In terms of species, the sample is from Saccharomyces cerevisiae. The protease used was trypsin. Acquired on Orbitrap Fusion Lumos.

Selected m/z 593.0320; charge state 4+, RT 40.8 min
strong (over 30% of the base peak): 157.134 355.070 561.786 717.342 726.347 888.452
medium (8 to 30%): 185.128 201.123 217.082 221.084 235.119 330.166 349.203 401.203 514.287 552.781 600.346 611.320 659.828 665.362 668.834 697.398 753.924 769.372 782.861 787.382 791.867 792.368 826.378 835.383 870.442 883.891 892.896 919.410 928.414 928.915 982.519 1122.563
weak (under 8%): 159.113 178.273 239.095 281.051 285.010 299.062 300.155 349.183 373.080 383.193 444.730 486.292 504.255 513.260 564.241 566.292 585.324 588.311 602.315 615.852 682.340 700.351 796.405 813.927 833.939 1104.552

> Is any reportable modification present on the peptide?
None.

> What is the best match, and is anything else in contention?
ALTDLADSMDDVPHPNASAVSSR (confidence 0.99)

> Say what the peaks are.
349.183	y3 +SSR
888.452	y9
444.730	y9^2+
513.260	y10^2+ +H
1122.563	y11 +P
561.786	y11^2+
611.320	y12^2+ +V
668.834	y13^2+ +D
726.347	y14^2+ +D
791.867	y15^2+ +M
835.383	y16^2+ +S
892.896	y17^2+ +D
928.414	y18^2+ +A
185.128	b2 +AL
401.203	b4 +TD
514.287	b5 +L
585.324	b6 +A
700.351	b7 +D
787.382	b8 +S
588.311	y6-18
870.442	y9-18
504.255	y10-18^2+
1104.552	y11-18
552.781	y11-18^2+
602.315	y12-18^2+
659.828	y13-18^2+
717.342	y14-18^2+
782.861	y15-18^2+
826.378	y16-18^2+
883.891	y17-18^2+
919.410	y18-18^2+
383.193	b4-18
682.340	b7-18
769.372	b8-18
157.134	a2
486.292	a5
217.082	internal TD
235.119	internal PH
300.155	internal DLA
330.166	internal LTD
792.368	y15^2+ 13C
928.915	y18^2+ 13C